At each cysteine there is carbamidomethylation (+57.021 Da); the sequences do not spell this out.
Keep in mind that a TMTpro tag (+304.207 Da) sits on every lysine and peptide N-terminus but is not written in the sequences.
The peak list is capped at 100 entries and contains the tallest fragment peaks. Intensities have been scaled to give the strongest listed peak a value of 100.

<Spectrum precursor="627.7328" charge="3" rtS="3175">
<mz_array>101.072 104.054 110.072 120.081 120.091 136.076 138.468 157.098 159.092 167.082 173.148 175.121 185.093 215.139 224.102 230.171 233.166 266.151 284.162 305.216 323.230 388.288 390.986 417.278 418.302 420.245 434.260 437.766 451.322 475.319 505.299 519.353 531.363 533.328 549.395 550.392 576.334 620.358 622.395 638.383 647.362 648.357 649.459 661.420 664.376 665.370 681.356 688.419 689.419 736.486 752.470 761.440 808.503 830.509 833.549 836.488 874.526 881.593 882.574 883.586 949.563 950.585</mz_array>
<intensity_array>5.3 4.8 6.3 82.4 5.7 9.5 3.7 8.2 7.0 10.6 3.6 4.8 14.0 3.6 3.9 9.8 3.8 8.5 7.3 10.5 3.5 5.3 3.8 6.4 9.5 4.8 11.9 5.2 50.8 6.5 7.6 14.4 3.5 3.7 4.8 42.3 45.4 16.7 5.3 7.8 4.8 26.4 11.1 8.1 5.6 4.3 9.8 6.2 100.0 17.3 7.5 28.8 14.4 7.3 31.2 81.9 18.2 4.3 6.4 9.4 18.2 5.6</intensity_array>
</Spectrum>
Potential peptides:
1. EAALFIVPSVVK | high, 99%
Mods: only the fixed ones
Elemental formula: C77[13C]14H151N15[15N]4O22
Monoisotopic mass: 1880.1632 Da
Error: +7.1 ppm
Explained intensity: 64%
Source protein: Krev interaction trapped protein 1 (Krit1, Q6S5J6)
Order not shown by the fragments: none
Ions assigned:
ion	m/z
imm. F	120.081
internal-PS-CO	157.098
internal-PS-H2O	167.082
internal-PS	185.093
internal-VPS-H2O	266.151
internal-VPS	284.162
whole tag	305.216
y5++	417.278
b1+	434.260
y1+	451.322
b2+	505.299
y2+	550.392
b3+	576.334
y3+	649.459
a4+	661.420
b4+	689.419
y4+	736.486
y5+	833.549
b5+	836.488
b6+	949.563

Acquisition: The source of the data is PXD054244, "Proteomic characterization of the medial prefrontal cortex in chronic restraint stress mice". The sample analysed here came from Mus musculus. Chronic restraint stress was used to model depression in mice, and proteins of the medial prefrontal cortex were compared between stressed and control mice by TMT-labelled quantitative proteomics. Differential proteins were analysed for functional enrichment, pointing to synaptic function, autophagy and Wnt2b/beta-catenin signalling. The sample: material: medial prefrontal cortex. Proteolysis: trypsin. Spectrometer: Orbitrap Fusion Lumos.